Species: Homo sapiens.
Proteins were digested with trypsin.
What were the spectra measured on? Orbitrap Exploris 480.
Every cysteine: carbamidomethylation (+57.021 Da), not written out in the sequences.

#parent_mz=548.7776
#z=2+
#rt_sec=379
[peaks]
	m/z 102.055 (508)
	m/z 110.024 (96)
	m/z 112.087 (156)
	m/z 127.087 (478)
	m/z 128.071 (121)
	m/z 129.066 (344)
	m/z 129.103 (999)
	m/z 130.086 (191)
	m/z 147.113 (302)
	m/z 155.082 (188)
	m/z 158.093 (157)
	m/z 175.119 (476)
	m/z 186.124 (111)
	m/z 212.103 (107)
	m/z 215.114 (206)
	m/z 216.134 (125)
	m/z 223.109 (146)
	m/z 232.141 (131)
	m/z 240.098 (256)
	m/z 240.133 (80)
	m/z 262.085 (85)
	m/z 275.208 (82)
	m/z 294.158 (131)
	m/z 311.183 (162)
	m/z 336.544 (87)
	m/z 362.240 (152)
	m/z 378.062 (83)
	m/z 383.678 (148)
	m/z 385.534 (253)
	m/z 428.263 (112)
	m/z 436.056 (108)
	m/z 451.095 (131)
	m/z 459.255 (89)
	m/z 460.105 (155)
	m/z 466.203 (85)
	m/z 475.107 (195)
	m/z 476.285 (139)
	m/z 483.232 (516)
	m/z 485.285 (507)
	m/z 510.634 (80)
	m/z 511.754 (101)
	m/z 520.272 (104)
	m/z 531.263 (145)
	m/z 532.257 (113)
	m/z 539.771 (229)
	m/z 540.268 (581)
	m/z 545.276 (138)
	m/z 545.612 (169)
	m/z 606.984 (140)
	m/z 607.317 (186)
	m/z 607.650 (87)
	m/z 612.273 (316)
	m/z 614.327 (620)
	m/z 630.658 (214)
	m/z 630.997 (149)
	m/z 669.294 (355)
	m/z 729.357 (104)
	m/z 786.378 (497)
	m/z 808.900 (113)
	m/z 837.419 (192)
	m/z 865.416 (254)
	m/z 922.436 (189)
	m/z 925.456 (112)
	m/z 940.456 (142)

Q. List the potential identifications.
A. GPRGDQ[Deamidated]GPVGR [99%]

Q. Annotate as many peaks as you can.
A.
614.327,y6
540.268,parent-NH3²⁺
483.232,b5
485.285,y5
786.378,y8
127.087,a2
175.119,y1
669.294,b7
612.273,b6
865.416,b9
539.771,parent-H2O²⁺
215.114,y2-NH3
837.419,a9
922.436,b10
155.082,b2
311.183,b3
158.093,y1-NH3
112.087,imm(R-NH3)
383.678,b8²⁺
232.141,y2
294.158,b3-NH3
428.263,y4
925.456,y9-NH3
729.357,y7
520.272,y10²⁺
511.754,y10-NH3²⁺
466.203,b5-NH3

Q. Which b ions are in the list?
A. b2, b3, b5, b6, b7, b8, b9 and b10.

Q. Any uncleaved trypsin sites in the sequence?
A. The missed-cleavage count is 1, with no cut after R3.

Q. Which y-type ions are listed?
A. y1, y2, y4, y5, y6, y7, y8 and y10.

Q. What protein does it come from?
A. Collagen alpha-2(I) chain (COL1A2, P08123), residues 820 to 830.